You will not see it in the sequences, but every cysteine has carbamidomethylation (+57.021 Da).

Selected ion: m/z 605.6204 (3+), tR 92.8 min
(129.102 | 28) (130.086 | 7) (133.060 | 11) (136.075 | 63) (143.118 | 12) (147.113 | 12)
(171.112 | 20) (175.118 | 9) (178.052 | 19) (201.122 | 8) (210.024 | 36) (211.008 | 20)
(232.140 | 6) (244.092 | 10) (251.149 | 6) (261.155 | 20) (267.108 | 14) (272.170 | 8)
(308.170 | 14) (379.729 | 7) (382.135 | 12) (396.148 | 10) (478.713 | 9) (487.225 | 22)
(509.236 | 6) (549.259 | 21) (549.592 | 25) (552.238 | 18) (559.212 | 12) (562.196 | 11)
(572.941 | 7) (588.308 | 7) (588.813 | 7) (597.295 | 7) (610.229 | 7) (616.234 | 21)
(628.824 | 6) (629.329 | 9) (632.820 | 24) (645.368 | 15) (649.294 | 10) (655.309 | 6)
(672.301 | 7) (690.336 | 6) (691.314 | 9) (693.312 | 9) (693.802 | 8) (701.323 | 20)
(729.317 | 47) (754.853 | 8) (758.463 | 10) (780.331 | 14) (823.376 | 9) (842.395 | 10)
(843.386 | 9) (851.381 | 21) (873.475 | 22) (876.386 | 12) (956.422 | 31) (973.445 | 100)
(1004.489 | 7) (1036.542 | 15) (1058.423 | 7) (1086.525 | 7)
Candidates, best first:
#1 LGYEEHIPGQTRDWN (prob. 99%)
Modifications: none | Chemical formula: C80H115N23O26 | Mass error: +0.6 ppm | Intensity explained: 43% | Bonds covered: 7 of 14 | Precursor neutral mass: 1813.839 Da | Residues whose order the peaks leave open: Y3-H6, G9-Q10, T11-W14
Peak assignments:
(129.102 | 28) [?] (130.086 | 7) [?] (133.060 | 11) [y1] (136.075 | 63) [imm Y] (143.118 | 12) [a2] (147.113 | 12) [?]
(171.112 | 20) [b2] (175.118 | 9) [?] (178.052 | 19) [?] (201.122 | 8) [?] (210.024 | 36) [?] (211.008 | 20) [?]
(232.140 | 6) [?] (244.092 | 10) [?] (251.149 | 6) [?] (261.155 | 20) [?] (267.108 | 14) [?] (272.170 | 8) [?]
(308.170 | 14) [?] (379.729 | 7) [?] (382.135 | 12) [?] (396.148 | 10) [int EEH] (478.713 | 9) [y8-17^2+] (487.225 | 22) [y8^2+]
(509.236 | 6) [int EEHI] (549.259 | 21) [?] (549.592 | 25) [?] (552.238 | 18) [?] (559.212 | 12) [int YEEH] (562.196 | 11) [?]
(572.941 | 7) [?] (588.308 | 7) [?] (588.813 | 7) [?] (597.295 | 7) [?] (610.229 | 7) [?] (616.234 | 21) [?]
(628.824 | 6) [?] (629.329 | 9) [?] (632.820 | 24) [?] (645.368 | 15) [?] (649.294 | 10) [?] (655.309 | 6) [int PGQTRD]
(672.301 | 7) [?] (690.336 | 6) [?] (691.314 | 9) [y5] (693.312 | 9) [?] (693.802 | 8) [?] (701.323 | 20) [a6]
(729.317 | 47) [b6] (754.853 | 8) [?] (758.463 | 10) [?] (780.331 | 14) [?] (823.376 | 9) [?] (842.395 | 10) [b7]
(843.386 | 9) [?] (851.381 | 21) [y14^2+] (873.475 | 22) [?] (876.386 | 12) [y7] (956.422 | 31) [y8-17] (973.445 | 100) [y8]
(1004.489 | 7) [?] (1036.542 | 15) [?] (1058.423 | 7) [?] (1086.525 | 7) [y9]

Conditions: The study covers Homo sapiens and Mus musculus. Protease used: trypsin. The data come from Q Exactive.